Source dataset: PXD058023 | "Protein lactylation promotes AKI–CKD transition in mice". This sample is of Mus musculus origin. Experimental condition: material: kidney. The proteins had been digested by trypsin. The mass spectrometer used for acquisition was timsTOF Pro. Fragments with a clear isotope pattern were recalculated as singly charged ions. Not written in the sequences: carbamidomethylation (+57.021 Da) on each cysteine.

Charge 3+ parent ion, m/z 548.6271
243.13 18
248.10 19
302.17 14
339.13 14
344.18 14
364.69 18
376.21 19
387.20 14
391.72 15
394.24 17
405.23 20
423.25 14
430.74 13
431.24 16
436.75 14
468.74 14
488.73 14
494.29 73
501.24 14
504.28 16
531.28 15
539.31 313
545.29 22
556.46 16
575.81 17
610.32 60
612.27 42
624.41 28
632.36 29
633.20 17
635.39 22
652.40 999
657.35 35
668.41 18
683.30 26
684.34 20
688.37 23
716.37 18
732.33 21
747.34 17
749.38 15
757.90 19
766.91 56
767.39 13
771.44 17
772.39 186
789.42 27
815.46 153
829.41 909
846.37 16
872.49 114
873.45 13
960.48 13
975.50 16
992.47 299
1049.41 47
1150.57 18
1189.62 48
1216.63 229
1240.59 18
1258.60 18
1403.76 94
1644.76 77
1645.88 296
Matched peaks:
- 436.75: b8 2+
- 494.29: y4
- 539.31: b5
- 652.40: b6
- 749.38: b13 2+
- 772.39: y6
- 815.46: b7
- 829.41: y7
- 872.49: b8
- 992.47: y8
- 1150.57: b10
Leading candidate: KPLEALYGYDYLAK (90%)
Elemental formula: C79H118N16O22 | Calculated mass: 1642.8607 Da | Precursor error: -0.7 ppm | Backbone bonds with an ion: 6 of 13 | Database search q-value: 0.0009 | Neutral mass: 1642.859 Da | Residues the ladder does not order: K1-A5, Y9-D10, Y11-A13